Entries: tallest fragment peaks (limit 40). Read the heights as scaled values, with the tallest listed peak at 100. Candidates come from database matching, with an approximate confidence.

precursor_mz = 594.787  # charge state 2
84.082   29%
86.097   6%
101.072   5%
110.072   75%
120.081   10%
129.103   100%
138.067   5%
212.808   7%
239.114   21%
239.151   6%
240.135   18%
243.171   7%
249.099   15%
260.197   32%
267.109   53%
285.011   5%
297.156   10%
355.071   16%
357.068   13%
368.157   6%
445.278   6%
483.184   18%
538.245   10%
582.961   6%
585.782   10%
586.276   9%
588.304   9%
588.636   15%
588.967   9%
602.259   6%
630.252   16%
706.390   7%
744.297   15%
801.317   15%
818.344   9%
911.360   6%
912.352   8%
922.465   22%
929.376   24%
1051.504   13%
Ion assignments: 260.197 [y2 +KL]; 445.278 [y4 +GQ]; 706.390 [y6 +FN]; 922.465 [y8 +TD]; 1051.504 [y9 +E]; 267.109 [b2 +HE]; 368.157 [b3 +T]; 483.184 [b4 +D]; 630.252 [b5 +F]; 744.297 [b6 +N]; 801.317 [b7 +G]; 929.376 [b8 +Q]; 243.171 [y2-NH3]; 249.099 [b2-H2O]; 911.360 [b8-H2O]; 912.352 [b8-NH3]; 239.114 [a2]; 602.259 [a5]; 585.782 [prec-H2O 2+]; 586.276 [prec-NH3 2+]; 84.082 [imm. K-NH3]; 86.097 [imm. L/I]; 101.072 [imm. Q]; 110.072 [imm. H]; 120.081 [imm. F]
Peptide call: HETDFNGQKL
ID confidence: very high, 99%
Mods: none | Molecular formula: C51H77N15O18 | Calculated mass: 1187.5571 Da | Matched intensity: 65% | Bond coverage: 8 of 9 | Organism: Homo sapiens | Observed mass: 1187.559 Da

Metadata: The biological source of the sample is Homo sapiens. No protease digestion was performed before the peptides were measured. MS instrument: Q Exactive HF | fragmentation: HCD.